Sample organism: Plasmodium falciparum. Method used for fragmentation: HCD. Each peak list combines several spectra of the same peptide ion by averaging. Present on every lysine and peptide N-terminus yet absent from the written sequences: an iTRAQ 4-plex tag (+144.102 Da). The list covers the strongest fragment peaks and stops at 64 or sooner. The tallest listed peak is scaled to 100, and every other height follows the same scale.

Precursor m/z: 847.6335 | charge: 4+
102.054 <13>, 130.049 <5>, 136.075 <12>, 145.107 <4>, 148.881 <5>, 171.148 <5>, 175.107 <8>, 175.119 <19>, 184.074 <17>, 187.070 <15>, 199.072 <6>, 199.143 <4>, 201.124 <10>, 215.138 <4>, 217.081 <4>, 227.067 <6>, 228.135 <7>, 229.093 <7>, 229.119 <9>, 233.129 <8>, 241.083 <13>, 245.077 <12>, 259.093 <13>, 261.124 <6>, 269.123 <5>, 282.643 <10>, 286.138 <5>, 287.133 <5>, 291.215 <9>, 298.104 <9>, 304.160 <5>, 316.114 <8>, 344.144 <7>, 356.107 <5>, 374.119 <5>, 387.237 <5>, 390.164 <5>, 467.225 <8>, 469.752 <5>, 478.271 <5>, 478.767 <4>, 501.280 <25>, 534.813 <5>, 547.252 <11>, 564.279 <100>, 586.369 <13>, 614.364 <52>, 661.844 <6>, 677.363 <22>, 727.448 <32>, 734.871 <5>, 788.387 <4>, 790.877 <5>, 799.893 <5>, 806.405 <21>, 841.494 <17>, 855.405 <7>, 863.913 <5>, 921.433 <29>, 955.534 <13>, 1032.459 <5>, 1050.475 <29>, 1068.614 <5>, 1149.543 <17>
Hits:
1. IENLLNNLSS[+79.9663]DEEEEGEVVEDEIPYER - tentative, 60%
2. IENLLNNLS[+79.9663]SDEEEEGEVVEDEIPYER - tentative, 40%
Positional isomers that this scan does not fully resolve.
Peaks accounted for (best match): 175.119 y1+, 304.160 y2+, 467.225 y3+, 564.279 y4+, 282.643 y4++, 677.363 y5+, 806.405 y6+, 921.433 y7+, 1050.475 y8+, 1149.543 y9+, 387.237 b2+, 501.280 b3+, 614.364 b4+, 727.448 b5+, 841.494 b6+, 955.534 b7+, 1068.614 b8+, 287.133 y2-NH3+, 547.252 y4-NH3+, 788.387 y6-H2O+, 1032.459 y8-H2O+, 586.369 a4+, 171.148 internal-VV-CO, 187.070 internal-EG, 199.143 internal-VV, 201.124 internal-LS, 217.081 internal-DE-CO, 227.067 internal-DE-H2O, 228.135 internal-NL, 229.093 internal-NN, 229.119 internal-EV, 233.129 internal-PY-CO, 241.083 internal-EE-H2O, 245.077 internal-DE, 259.093 internal-EE, 261.124 internal-PY, 286.138 internal-GEV, 298.104 internal-EEG-H2O, 316.114 internal-EEG, 344.144 internal-VED, 356.107 internal-DEE-H2O, 374.119 internal-DEE, 390.164 internal-PYE, 102.054 imm(E), 136.075 imm(Y), 145.107 intact tag